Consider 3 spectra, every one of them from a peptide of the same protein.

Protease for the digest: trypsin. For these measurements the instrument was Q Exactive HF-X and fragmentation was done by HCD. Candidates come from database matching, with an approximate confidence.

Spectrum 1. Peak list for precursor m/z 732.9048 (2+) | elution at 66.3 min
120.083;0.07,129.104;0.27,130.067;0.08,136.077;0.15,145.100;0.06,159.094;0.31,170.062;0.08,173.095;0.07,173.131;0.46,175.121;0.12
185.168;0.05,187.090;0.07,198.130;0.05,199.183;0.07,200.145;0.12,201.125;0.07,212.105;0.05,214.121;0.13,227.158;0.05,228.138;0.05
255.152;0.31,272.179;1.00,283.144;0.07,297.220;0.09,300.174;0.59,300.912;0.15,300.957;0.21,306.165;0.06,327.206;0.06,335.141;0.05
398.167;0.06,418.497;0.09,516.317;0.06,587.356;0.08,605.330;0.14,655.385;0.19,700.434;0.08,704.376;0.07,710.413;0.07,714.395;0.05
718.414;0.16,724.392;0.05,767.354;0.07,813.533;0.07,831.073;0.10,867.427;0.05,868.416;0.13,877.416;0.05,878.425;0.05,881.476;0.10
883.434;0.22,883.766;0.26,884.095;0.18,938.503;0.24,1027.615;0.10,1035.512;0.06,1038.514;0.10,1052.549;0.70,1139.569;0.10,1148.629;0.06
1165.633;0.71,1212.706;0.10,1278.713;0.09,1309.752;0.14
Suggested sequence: WLINGYIWIMR [high, 99%]
Assigned peaks:
136.077,Imm-Y
159.094,Imm-W
175.121,y1
228.138,internal-IN
272.179,a2
300.174,b2
306.165,y2
335.141,internal-NGY
605.330,y4
718.414,y5
724.392,p-NH3++
881.476,y6
938.503,y7
1035.512,y8-NH3
1052.549,y8
1165.633,y9
1278.713,y10

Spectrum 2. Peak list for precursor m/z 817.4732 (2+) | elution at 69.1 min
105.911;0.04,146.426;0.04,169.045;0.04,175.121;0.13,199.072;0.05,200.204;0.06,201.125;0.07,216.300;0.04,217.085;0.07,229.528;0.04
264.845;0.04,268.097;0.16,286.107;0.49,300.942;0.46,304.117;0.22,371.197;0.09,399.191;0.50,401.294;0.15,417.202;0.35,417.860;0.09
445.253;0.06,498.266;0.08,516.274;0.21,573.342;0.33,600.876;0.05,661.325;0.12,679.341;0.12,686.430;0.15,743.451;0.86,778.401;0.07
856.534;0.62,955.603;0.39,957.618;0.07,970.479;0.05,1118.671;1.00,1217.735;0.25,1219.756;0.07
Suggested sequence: DTSLVYVIGLGDILR [high, 99%]
Assigned peaks:
175.121,y1
199.072,b2-H2O
201.125,internal-SL
217.085,b2
286.107,b3-H2O
304.117,b3
399.191,b4-H2O
401.294,y3
417.202,b4
498.266,b5-H2O
516.274,b5
573.342,y5
661.325,b6-H2O
679.341,b6
686.430,y6
743.451,y7
778.401,b7
856.534,y8
955.603,y9
1118.671,y10
1217.735,y11

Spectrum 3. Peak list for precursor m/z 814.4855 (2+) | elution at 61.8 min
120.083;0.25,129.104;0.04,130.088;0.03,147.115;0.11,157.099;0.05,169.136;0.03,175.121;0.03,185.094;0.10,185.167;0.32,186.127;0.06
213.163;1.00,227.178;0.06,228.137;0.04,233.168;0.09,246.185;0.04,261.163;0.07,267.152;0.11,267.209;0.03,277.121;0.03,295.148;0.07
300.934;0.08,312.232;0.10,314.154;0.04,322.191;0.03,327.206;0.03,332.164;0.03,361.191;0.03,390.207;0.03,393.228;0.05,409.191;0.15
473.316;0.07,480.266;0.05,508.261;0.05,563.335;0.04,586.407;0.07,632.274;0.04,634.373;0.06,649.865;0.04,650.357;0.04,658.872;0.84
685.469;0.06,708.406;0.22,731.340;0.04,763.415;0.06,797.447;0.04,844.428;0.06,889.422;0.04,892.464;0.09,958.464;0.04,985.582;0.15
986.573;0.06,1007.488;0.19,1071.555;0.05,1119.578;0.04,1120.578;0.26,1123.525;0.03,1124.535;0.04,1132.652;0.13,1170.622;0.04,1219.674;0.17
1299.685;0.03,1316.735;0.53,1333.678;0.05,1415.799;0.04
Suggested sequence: IVVPSFGNEVINLVK [high, 99%]
Assigned peaks:
120.083,Imm-F
129.104,y1-H2O
130.088,y1-NH3
147.115,y1
157.099,internal-PS-CO
185.094,internal-PS
185.167,a2
213.163,b2
228.137,internal-IN
246.185,y2
312.232,b3
314.154,internal-PSF-H2O
327.206,internal-VIN
332.164,internal-PSF
473.316,y4
632.274,internal-PSFGNE
649.865,y12-H2O++
650.357,y12-NH3++
658.872,y12++
685.469,y6
708.406,y13++
985.582,y9
1132.652,y10
1219.674,y11
1316.735,y12
1415.799,y13
Probable second peptide in the scan: FFNVLDEEAGLAFR, 2+, precursor 814.42. Ions: y1 175.121, b2 295.148, y2 322.191, y3 393.228, b3 409.191, b4 508.261, y5 563.335, y6 634.373, y7 763.415, y8 892.464, y9 1007.488, y10 1120.578

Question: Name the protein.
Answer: Amino acid ABC transporter permease (KII88_03185, A0AB35FYG3, Leuconostoc gelidum).

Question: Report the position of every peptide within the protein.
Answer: WLINGYIWIMR (49-59), IVVPSFGNEVINLVK (140-154), DTSLVYVIGLGDILR (155-169).

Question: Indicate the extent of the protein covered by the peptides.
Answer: Residues covered: 41; residues in the protein: 213; coverage: 19%.